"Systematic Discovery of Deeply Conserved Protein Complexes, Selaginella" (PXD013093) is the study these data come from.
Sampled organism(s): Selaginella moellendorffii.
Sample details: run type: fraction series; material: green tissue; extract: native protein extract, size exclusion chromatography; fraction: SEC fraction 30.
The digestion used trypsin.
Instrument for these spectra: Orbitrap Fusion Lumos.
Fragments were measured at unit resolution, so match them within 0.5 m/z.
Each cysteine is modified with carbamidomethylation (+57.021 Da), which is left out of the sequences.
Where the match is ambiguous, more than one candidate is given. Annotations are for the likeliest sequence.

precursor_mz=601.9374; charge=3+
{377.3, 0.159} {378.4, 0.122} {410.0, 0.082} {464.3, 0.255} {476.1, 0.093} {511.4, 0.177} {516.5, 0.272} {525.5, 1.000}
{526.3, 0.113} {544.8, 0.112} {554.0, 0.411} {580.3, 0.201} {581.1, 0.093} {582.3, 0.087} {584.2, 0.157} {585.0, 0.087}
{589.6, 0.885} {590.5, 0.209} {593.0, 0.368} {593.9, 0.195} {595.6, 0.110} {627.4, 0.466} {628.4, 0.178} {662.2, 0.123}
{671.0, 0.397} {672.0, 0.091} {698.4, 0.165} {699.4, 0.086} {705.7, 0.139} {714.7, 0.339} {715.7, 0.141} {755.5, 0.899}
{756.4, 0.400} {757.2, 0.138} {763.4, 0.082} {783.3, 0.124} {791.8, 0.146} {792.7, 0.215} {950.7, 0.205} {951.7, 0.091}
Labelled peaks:
mz,ion
377.3,y3+ +DSR
464.3,y4+ +S
627.4,y5+ +Y
698.4,y6+ +A
755.5,y7+ +G
525.5,b10++
554.0,b11++ +G
589.6,b12++ +A
671.0,b13++ +Y
714.7,b14++ +S
516.5,b10-H2O++
476.1,b9++ or y10-H2O++
628.4,y5+ 13C
699.4,y6+ 13C
756.4,y7+ 13C
Putative IDs: {"HYLSM[+15.9949]TSGGVGAYSDSR": 0.90}
Mods: oxidation on M5 | Molecular formula: C75H114N22O28S | Error: +0.6 ppm | Source protein: Aminotransferase class I/classII large domain-containing protein (SELMODRAFT_145611, D8RBH6) | Protein positions: 91-107 | Protein's organism: Selaginella moellendorffii | Precursor neutral mass: 1802.790 Da | Order not shown by the fragments: H1-V10, D15-R17